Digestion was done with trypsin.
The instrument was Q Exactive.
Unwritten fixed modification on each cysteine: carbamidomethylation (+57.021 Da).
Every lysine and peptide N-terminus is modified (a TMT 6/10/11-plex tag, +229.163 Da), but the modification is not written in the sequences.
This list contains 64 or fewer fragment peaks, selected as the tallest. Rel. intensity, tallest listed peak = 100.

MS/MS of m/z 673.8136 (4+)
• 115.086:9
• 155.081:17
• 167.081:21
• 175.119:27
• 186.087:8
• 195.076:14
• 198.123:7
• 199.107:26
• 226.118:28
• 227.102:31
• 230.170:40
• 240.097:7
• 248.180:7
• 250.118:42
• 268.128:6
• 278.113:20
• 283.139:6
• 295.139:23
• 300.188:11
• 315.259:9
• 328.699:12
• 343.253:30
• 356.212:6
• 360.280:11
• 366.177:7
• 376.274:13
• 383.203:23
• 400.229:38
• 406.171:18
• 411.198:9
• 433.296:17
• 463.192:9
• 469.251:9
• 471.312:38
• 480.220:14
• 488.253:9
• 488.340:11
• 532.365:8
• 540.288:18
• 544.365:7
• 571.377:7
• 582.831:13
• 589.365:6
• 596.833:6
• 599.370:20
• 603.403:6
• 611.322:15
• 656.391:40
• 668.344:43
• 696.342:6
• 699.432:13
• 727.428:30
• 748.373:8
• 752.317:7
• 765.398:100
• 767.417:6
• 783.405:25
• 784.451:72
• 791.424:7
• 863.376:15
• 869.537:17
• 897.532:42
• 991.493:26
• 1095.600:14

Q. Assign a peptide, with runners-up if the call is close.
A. {"LQQGAGLES[Phospho]PQGQPEPGAAS[Phospho]PQR": "99%"}

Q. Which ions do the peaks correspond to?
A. internal PG = 155.081 | y1 = 175.119 | internal QG = 186.087 | internal PQ-CO = 198.123 | internal PE-CO = 199.107 | internal PQ = 226.118 | internal PE = 227.102 | tag ion = 230.170 | internal PQG = 283.139 | a1 = 315.259 | b1 = 343.253 | y3-NH3 = 383.203 | y3 = 400.229 | internal PQGQ = 411.198 | y4-H3PO4 = 469.251 | b2 = 471.312 | y5-H3PO4 = 540.288 | a3 = 571.377 | b3 = 599.370 | y6-H3PO4 = 611.322 | b4 = 656.391 | y7-H3PO4 = 668.344 | a5 = 699.432 | b5 = 727.428 | y8-H3PO4 = 765.398 | b6-NH3 = 767.417 | b6 = 784.451 | y8 = 863.376 | a7 = 869.537 | b7 = 897.532 | y10-H3PO4 = 991.493 | b9-H3PO4 = 1095.600

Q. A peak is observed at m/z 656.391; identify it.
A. That's b4 at m/z 656.391, in other words the first 4 residues (LQQG), charge 1+.

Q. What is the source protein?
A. Coiled-coil domain-containing protein 86 (CCDC86, Q9H6F5), residues 72 to 94.